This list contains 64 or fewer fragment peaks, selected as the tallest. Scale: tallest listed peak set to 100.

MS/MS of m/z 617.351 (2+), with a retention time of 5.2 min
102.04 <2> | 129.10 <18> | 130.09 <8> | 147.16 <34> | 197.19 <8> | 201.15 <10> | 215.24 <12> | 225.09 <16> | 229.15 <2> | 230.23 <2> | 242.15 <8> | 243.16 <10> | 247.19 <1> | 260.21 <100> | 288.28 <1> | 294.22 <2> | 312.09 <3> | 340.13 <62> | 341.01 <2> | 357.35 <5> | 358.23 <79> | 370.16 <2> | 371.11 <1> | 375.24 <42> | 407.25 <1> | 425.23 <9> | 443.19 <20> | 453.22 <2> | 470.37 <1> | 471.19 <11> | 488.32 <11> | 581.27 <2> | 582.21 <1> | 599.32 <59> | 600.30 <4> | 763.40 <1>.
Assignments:
m/z 260.21: y2
m/z 599.32: y5
m/z 147.16: y1
m/z 129.10: y1-H2O
m/z 471.19: y4
m/z 243.16: y2-NH3
m/z 242.15: y2-H2O
m/z 357.35: y3
m/z 600.30: y5+i
m/z 453.22: y4-H2O
m/z 763.40: b7
Candidate: KFSQGSKNPIK [80%]; NSRLQFNKVK [10%]
Different peptides fit this precursor.

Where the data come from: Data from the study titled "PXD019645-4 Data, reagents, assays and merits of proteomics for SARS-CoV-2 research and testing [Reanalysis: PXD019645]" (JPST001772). Digest: trypsin. Acquisition was done on Orbitrap Fusion Lumos. Fragment m/z values are accurate only to about 0.5.